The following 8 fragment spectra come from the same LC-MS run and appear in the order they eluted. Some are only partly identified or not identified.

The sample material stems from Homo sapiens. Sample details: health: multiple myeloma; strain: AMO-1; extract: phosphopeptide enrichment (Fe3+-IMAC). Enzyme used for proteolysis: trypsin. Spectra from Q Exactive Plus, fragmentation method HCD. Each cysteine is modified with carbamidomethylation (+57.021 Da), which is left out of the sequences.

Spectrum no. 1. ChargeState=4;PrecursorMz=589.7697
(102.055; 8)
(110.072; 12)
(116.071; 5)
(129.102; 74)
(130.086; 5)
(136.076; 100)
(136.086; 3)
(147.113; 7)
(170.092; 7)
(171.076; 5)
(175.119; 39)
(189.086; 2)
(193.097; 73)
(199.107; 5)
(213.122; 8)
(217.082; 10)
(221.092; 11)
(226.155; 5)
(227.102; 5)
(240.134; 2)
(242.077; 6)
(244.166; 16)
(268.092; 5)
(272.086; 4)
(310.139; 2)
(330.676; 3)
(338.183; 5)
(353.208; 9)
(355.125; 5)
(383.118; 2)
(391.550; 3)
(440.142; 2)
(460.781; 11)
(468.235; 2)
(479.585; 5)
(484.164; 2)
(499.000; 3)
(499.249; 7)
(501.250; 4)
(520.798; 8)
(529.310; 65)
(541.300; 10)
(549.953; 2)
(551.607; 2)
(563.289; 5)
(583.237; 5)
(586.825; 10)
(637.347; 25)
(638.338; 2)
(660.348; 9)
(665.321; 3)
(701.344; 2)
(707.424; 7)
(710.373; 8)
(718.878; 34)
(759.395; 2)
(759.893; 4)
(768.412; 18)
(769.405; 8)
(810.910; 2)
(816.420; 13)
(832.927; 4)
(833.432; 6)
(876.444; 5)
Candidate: GYTS(ph)DSEVYTDHGRPGKIHR as its M+1 isotope (prob. 50%); GYT(ph)SDSEVYTDHGRPGKIHR as its M+1 isotope (prob. 35%); GY(ph)TSDSEVYTDHGRPGKIHR as its M+1 isotope (prob. 5%); GYTSDS(ph)EVYTDHGRPGKIHR as its M+1 isotope (prob. 5%)
Positional isomers that this scan does not fully resolve.
Identified fragments (best match):
m/z 175.119: y1+
m/z 707.424: y6+
m/z 460.781: y8++
m/z 529.310: y9++
m/z 353.208: y9+++
m/z 586.825: y10++
m/z 391.550: y10+++
m/z 637.347: y11++
m/z 718.878: y12++
m/z 479.585: y12+++
m/z 768.412: y13++
m/z 832.927: y14++
m/z 876.444: y15++
m/z 221.092: b2+
m/z 520.798: y9-NH3++
m/z 759.893: y13-NH3++
m/z 193.097: a2+
m/z 189.086: internal SE-CO
m/z 217.082: internal SE
m/z 102.055: immonium E
m/z 110.072: immonium H
m/z 136.076: immonium Y
m/z 833.432: y14++ isotope

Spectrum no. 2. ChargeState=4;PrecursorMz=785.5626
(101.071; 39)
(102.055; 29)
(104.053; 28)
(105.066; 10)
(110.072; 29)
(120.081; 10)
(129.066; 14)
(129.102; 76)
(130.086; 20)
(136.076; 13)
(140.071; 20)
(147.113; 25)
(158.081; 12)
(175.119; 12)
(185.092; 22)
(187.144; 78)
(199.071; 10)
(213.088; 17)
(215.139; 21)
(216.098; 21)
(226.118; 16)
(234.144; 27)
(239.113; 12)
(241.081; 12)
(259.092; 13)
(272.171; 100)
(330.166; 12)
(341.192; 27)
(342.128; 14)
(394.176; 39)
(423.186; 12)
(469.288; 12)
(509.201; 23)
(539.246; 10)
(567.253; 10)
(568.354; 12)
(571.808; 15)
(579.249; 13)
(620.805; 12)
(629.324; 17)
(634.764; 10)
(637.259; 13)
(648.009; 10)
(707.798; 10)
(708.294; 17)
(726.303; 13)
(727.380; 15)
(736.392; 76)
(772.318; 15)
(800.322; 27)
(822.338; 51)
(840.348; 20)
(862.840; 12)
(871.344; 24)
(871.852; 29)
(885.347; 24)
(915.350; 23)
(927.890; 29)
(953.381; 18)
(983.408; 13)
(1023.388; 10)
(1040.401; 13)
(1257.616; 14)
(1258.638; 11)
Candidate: ETQTHENMSQLS(ph)EEEQNKDYQDCSK as its M+1 isotope (prob. 95%)
Identified fragments:
m/z 147.113: y1+
m/z 234.144: y2+
m/z 394.176: y3+
m/z 509.201: y4+
m/z 637.259: y5+
m/z 800.322: y6+
m/z 915.350: y7+
m/z 579.249: y9++
m/z 707.798: y11++
m/z 772.318: y12++
m/z 726.303: b6+
m/z 840.348: b7+
m/z 129.102: y1-H2O+
m/z 130.086: y1-NH3+
m/z 634.764: y10-NH3++
m/z 871.344: y14-H3PO4++
m/z 927.890: y15-H3PO4++
m/z 213.088: b2-H2O+
m/z 342.128: b3-NH3+
m/z 708.294: b6-H2O+
m/z 822.338: b7-H2O+
m/z 953.381: b8-H2O+
m/z 1040.401: b9-H2O+
m/z 102.055: a1+
m/z 216.098: internal SQ
m/z 239.113: internal TH
m/z 241.081: internal EE-H2O
m/z 259.092: internal EE
m/z 101.071: immonium Q
m/z 104.053: immonium M
m/z 110.072: immonium H
m/z 136.076: immonium Y
m/z 871.852: y14-H3PO4++ isotope

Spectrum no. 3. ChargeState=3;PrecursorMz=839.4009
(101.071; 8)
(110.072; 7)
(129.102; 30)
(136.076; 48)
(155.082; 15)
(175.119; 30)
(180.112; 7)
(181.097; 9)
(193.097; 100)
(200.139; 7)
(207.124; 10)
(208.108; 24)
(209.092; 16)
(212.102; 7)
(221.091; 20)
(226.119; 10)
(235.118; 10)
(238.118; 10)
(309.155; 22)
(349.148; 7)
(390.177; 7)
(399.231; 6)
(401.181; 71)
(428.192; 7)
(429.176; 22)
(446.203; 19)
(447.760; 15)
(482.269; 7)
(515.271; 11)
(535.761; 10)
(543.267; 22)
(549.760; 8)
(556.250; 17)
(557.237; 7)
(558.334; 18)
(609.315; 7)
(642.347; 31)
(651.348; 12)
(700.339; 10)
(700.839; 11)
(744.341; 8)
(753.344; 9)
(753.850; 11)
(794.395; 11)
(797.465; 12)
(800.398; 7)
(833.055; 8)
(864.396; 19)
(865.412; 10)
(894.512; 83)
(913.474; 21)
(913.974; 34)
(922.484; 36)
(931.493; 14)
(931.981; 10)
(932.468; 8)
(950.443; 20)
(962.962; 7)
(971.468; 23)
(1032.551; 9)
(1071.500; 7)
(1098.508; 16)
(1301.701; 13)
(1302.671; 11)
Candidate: QPGYQPPNPHPGPSS(ph)PPAAPASKR as its M+1 isotope (prob. 85%)
Identified fragments:
m/z 175.119: y1+
m/z 558.334: y5+
m/z 797.465: y8+
m/z 399.231: y8++
m/z 894.512: y9+
m/z 447.760: y9++
m/z 700.339: y14++
m/z 971.468: y19++
m/z 226.119: b2+
m/z 446.203: b4+
m/z 482.269: y10-H3PO4++
m/z 1301.701: y14-H3PO4+
m/z 651.348: y14-H3PO4++
m/z 865.412: y17-H2O++
m/z 922.484: y19-H3PO4++
m/z 962.962: y19-NH3++
m/z 208.108: b2-H2O+
m/z 209.092: b2-NH3+
m/z 428.192: b4-H2O+
m/z 429.176: b4-NH3+
m/z 556.250: b5-H2O+
m/z 557.237: b5-NH3+
m/z 864.396: b8-H2O+
m/z 1098.508: b10-H2O+
m/z 549.760: b10-H2O++
m/z 101.071: a1+
m/z 833.055: precursor-H2O+++
m/z 155.082: internal PG
m/z 193.097: internal GY-CO
m/z 207.124: internal PH-CO
m/z 212.102: internal PN
m/z 221.091: internal GY
m/z 235.118: internal PH
m/z 309.155: internal PPN
m/z 349.148: internal GYQ
m/z 543.267: internal PPNPH
m/z 110.072: immonium H
m/z 136.076: immonium Y
m/z 700.839: y14++ isotope

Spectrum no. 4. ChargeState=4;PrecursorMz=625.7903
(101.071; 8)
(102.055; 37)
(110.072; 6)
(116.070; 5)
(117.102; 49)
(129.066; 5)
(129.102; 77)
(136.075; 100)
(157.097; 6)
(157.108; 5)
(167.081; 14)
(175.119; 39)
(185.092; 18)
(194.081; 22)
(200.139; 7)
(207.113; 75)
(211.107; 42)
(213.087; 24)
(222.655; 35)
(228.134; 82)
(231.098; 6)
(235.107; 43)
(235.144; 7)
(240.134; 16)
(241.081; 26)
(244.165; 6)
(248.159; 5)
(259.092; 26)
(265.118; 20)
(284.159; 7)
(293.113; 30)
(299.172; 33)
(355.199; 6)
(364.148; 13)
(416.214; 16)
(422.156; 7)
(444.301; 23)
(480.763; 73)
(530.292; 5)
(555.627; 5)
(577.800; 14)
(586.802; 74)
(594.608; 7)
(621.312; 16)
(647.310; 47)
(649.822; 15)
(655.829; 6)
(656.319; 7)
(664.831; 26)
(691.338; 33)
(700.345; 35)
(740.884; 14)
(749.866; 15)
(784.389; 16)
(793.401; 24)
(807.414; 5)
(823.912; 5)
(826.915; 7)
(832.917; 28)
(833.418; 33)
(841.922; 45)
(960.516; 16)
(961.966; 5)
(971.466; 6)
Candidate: VQAYEEPS(ph)VASSPN(deam)GKESDLRR (prob. 45%)
Identified fragments:
m/z 175.119: y1+
m/z 444.301: y3+
m/z 222.655: y3++
m/z 960.516: y8+
m/z 480.763: y8++
m/z 586.802: y10++
m/z 228.134: b2+
m/z 299.172: b3+
m/z 157.108: y1-H2O+
m/z 577.800: y10-H2O++
m/z 621.312: y11-H2O++
m/z 664.831: y12-H2O++
m/z 700.345: y13-H2O++
m/z 793.401: y15-H3PO4++
m/z 841.922: y16-H3PO4++
m/z 211.107: b2-NH3+
m/z 200.139: a2+
m/z 157.097: internal SP-CO
m/z 167.081: internal SP-H2O
m/z 185.092: internal SP
m/z 207.113: internal AY-CO
m/z 213.087: internal PN(deam)
m/z 231.098: internal EE-CO
m/z 235.107: internal AY
m/z 241.081: internal EE-H2O
m/z 259.092: internal EE
m/z 265.118: internal YE-CO
m/z 293.113: internal YE
m/z 364.148: internal AYE
m/z 422.156: internal YEE
m/z 101.071: immonium Q
m/z 102.055: immonium E
m/z 136.075: immonium Y

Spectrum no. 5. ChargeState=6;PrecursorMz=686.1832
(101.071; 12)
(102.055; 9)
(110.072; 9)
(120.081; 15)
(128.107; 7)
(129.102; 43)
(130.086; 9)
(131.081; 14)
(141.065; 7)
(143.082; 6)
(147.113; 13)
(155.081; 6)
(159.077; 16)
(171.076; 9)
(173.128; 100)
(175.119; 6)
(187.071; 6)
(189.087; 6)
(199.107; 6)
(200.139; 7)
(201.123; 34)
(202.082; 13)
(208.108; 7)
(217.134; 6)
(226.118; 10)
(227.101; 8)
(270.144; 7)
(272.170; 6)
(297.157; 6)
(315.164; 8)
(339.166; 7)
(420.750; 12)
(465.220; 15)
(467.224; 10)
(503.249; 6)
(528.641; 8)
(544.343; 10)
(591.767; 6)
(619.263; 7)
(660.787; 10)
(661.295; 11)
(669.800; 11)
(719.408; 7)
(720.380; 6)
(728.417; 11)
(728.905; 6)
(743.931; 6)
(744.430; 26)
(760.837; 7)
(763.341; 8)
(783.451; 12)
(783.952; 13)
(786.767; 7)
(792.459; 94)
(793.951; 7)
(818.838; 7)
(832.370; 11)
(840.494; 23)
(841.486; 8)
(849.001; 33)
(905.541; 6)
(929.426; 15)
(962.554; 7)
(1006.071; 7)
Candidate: TVSS(ph)PPTS(ph)PRPGSAATVSASTSNIIPPRHQKPAGAPATKK as its M+2 isotope (prob. 10%); TVS(ph)S(ph)PPTSPRPGSAATVSASTSNIIPPRHQKPAGAPATKK as its M+2 isotope (prob. 10%); TVS(ph)SPPTS(ph)PRPGSAATVSASTSNIIPPRHQKPAGAPATKK as its M+2 isotope (prob. 5%); TVSSPPTS(ph)PRPGSAATVS(ph)ASTSNIIPPRHQKPAGAPATKK as its M+2 isotope (prob. 5%)
Positional isomers that this scan does not fully resolve.
Identified fragments (best match):
m/z 147.113: y1+
m/z 544.343: y5+
m/z 840.494: y9+
m/z 420.750: y9++
m/z 743.931: y14++
m/z 792.459: y15++
m/z 528.641: y15+++
m/z 849.001: y16++
m/z 905.541: y17++
m/z 1006.071: y19++
m/z 201.123: b2+
m/z 129.102: y1-H2O+
m/z 130.086: y1-NH3+
m/z 783.451: y15-H2O++
m/z 783.952: y15-NH3++
m/z 270.144: b3-H2O+
m/z 818.838: b16-H2O++
m/z 173.128: a2+
m/z 131.081: internal SA-CO
m/z 141.065: internal SA-H2O
m/z 143.082: internal AA
m/z 155.081: internal PG
m/z 159.077: internal SA
m/z 171.076: internal ST-H2O
m/z 189.087: internal ST
m/z 199.107: internal PT
m/z 202.082: internal SN
m/z 226.118: internal PAG
m/z 297.157: internal PAGA
m/z 315.164: internal SNI
m/z 619.263: internal PTS(ph)PR
m/z 744.430: internal PPRHQK
m/z 101.071: immonium Q
m/z 110.072: immonium H

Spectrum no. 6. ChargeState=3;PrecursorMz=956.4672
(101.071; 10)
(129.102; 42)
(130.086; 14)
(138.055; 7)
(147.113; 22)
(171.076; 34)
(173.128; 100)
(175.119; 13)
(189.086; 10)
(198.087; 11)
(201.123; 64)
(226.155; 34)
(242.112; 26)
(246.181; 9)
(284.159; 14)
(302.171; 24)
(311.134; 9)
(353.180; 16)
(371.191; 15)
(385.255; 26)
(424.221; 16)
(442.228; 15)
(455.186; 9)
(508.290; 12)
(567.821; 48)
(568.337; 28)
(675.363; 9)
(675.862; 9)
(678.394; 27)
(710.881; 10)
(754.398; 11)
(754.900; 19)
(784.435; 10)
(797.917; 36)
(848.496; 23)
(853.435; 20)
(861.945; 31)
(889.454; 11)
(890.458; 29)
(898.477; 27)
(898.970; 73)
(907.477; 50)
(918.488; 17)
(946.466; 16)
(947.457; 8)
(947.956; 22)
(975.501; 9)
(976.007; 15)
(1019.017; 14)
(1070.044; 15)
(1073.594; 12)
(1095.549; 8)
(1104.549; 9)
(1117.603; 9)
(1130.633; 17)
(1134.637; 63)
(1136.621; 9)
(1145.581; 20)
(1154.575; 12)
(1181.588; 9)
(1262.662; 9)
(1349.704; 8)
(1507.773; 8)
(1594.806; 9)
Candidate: SLTSATS(ph)TSNIQSSASQPPRPQQGQVK as its M+2 isotope (prob. 55%); SLTSAT(ph)STSNIQSSASQPPRPQQGQVK as its M+2 isotope (prob. 25%); SLTSATST(ph)SNIQSSASQPPRPQQGQVK as its M+2 isotope (prob. 10%)
Positional isomers that this scan does not fully resolve.
Identified fragments (best match):
m/z 147.113: y1+
m/z 246.181: y2+
m/z 784.435: y7+
m/z 1134.637: y10+
m/z 567.821: y10++
m/z 1349.704: y12+
m/z 675.363: y12++
m/z 710.881: y13++
m/z 1507.773: y14+
m/z 754.398: y14++
m/z 1594.806: y15+
m/z 797.917: y15++
m/z 861.945: y16++
m/z 918.488: y17++
m/z 975.501: y18++
m/z 1019.017: y19++
m/z 201.123: b2+
m/z 302.171: b3+
m/z 129.102: y1-H2O+
m/z 130.086: y1-NH3+
m/z 1117.603: y10-NH3+
m/z 853.435: y16-NH3++
m/z 1154.575: y22-H3PO4++
m/z 284.159: b3-H2O+
m/z 371.191: b4-H2O+
m/z 442.228: b5-H2O+
m/z 173.128: a2+
m/z 171.076: internal TS-H2O
m/z 189.086: internal TS
m/z 101.071: immonium Q
m/z 675.862: y12++ isotope
m/z 754.900: y14++ isotope
m/z 976.007: y18++ isotope

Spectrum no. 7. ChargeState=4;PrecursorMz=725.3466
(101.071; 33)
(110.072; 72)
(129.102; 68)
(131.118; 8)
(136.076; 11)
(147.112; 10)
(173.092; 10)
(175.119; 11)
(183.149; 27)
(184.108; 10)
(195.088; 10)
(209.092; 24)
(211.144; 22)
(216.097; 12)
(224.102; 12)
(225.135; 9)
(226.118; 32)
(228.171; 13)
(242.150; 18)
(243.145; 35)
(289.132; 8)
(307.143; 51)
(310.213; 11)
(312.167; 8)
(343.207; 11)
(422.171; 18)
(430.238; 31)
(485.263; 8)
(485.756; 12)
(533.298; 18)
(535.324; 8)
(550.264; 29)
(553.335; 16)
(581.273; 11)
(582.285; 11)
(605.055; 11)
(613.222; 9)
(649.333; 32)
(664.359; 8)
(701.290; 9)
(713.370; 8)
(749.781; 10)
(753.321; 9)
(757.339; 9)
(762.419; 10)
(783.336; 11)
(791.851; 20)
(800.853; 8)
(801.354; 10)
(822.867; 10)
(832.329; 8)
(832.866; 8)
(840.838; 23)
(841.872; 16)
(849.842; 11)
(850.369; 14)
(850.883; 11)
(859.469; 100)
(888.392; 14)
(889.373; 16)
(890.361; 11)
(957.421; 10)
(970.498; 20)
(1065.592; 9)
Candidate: NKS(ph)TSSAMSGSHQDLSVIQPIVKDCK as its M+1 isotope (prob. 25%); NKSTSSAMS(ph)GSHQDLSVIQPIVKDCK as its M+1 isotope (prob. 20%); NKSTSS(ph)AMSGSHQDLSVIQPIVKDCK as its M+1 isotope (prob. 15%); NKSTSSAMSGS(ph)HQDLSVIQPIVKDCK as its M+1 isotope (prob. 10%)
Positional isomers that this scan does not fully resolve.
Identified fragments (best match):
m/z 147.112: y1+
m/z 307.143: y2+
m/z 422.171: y3+
m/z 550.264: y4+
m/z 649.333: y5+
m/z 762.419: y6+
m/z 859.469: y7+
m/z 430.238: y7++
m/z 243.145: b2+
m/z 749.781: b14++
m/z 849.842: b16++
m/z 129.102: y1-H2O+
m/z 289.132: y2-H2O+
m/z 970.498: y8-NH3+
m/z 485.263: y8-H2O++
m/z 485.756: y8-NH3++
m/z 225.135: b2-H2O+
m/z 226.118: b2-NH3+
m/z 312.167: b3-H3PO4+
m/z 757.339: b15-H3PO4++
m/z 800.853: b16-H3PO4++
m/z 840.838: b16-H2O++
m/z 183.149: internal PI-CO
m/z 211.144: internal PI
m/z 228.171: internal VK
m/z 242.150: internal IQ
m/z 310.213: internal PIV
m/z 553.335: internal PIVKD
m/z 101.071: immonium Q
m/z 110.072: immonium H
m/z 801.354: b16-H3PO4++ isotope

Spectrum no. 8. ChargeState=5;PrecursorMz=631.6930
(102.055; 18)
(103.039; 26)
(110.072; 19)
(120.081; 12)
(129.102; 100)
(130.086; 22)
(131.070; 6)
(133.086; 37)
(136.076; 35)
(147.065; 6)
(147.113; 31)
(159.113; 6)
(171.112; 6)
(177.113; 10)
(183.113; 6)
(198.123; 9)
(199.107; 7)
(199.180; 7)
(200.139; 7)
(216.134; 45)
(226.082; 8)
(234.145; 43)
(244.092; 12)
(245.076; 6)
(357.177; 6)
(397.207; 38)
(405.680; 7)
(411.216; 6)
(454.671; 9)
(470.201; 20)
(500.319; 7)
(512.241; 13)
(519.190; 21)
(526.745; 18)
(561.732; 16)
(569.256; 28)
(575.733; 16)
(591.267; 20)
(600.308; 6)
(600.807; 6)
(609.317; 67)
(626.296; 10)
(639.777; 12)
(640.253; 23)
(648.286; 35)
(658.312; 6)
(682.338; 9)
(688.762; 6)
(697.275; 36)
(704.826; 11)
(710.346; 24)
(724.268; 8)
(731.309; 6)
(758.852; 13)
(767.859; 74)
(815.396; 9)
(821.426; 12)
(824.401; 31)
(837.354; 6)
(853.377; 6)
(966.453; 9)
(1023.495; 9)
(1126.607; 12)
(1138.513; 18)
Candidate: S(ph)KSLCHDEIENLLDSDHRELIGDYSK as its M+1 isotope (prob. 50%); SKS(ph)LCHDEIENLLDSDHRELIGDYSK as its M+1 isotope (prob. 50%)
Positional isomers that this scan does not fully resolve.
Identified fragments (best match):
m/z 147.113: y1+
m/z 234.145: y2+
m/z 397.207: y3+
m/z 199.107: y3++
m/z 569.256: y5+
m/z 682.338: y6+
m/z 609.317: y10++
m/z 710.346: y12++
m/z 767.859: y13++
m/z 824.401: y14++
m/z 454.671: b7++
m/z 519.190: b8++
m/z 575.733: b9++
m/z 640.253: b10++
m/z 697.275: b11++
m/z 129.102: y1-H2O+
m/z 130.086: y1-NH3+
m/z 216.134: y2-H2O+
m/z 600.308: y10-H2O++
m/z 600.807: y10-NH3++
m/z 658.312: y11-NH3++
m/z 758.852: y13-H2O++
m/z 815.396: y14-H2O++
m/z 198.123: b2-H3PO4+
m/z 405.680: b7-H3PO4++
m/z 470.201: b8-H3PO4++
m/z 526.745: b9-H3PO4++
m/z 591.267: b10-H3PO4++
m/z 648.286: b11-H3PO4++
m/z 688.762: b11-NH3++
m/z 704.826: b12-H3PO4++
m/z 171.112: internal IG
m/z 226.082: internal EN-H2O
m/z 244.092: internal EN
m/z 245.076: internal DE
m/z 357.177: internal IEN
m/z 102.055: immonium E
m/z 110.072: immonium H
m/z 136.076: immonium Y